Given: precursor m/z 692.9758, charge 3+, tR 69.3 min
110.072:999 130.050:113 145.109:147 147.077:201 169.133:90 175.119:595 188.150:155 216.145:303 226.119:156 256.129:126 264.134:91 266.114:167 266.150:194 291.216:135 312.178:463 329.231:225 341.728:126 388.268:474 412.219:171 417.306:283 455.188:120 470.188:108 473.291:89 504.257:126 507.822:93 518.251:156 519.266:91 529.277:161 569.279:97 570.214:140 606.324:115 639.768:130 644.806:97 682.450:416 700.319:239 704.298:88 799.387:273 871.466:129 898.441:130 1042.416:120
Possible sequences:
1. [iTRAQ4plex]-ALPQNDDHY[Phospho]VMQEHR [99%]
Mods: an iTRAQ 4-plex tag on the N-terminus and phosphorylation on Y9
Monoisotopic mass: 2075.9006 Da
Precursor mass error: +2.4 ppm
Protein: Activated CDC42 kinase 1 (Tnk2, O54967)
Position in protein: 276-290
Species: Mus musculus
Neutral mass: 2075.906 Da
Interpreted peaks:
110.072 999 immonium H
130.050 113 n/a
145.109 147 tag ion
147.077 201 n/a
169.133 90 n/a
175.119 595 y1
188.150 155 a1
216.145 303 b1
226.119 156 internal-PQ
256.129 126 n/a
264.134 91 n/a
266.114 167 n/a
266.150 194 n/a
291.216 135 n/a
312.178 463 y2
329.231 225 b2
341.728 126 n/a
388.268 474 n/a
412.219 171 n/a
417.306 283 n/a
455.188 120 internal-PQND
470.188 108 n/a
473.291 89 n/a
504.257 126 n/a
507.822 93 n/a
518.251 156 b8^2
519.266 91 n/a
529.277 161 n/a
569.279 97 y4
570.214 140 internal-PQNDD
606.324 115 n/a
639.768 130 b9^2
644.806 97 n/a
682.450 416 n/a
700.319 239 y5
704.298 88 n/a
799.387 273 y6
871.466 129 n/a
898.441 130 b7
1042.416 120 y7

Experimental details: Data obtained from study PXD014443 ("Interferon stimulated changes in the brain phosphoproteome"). Source organism: Mus musculus. Conditions of this sample: material: primary astrocytes; extract: singly phosphorylated peptides; fraction: 2. Cleaved with trypsin. Data were collected on Q Exactive.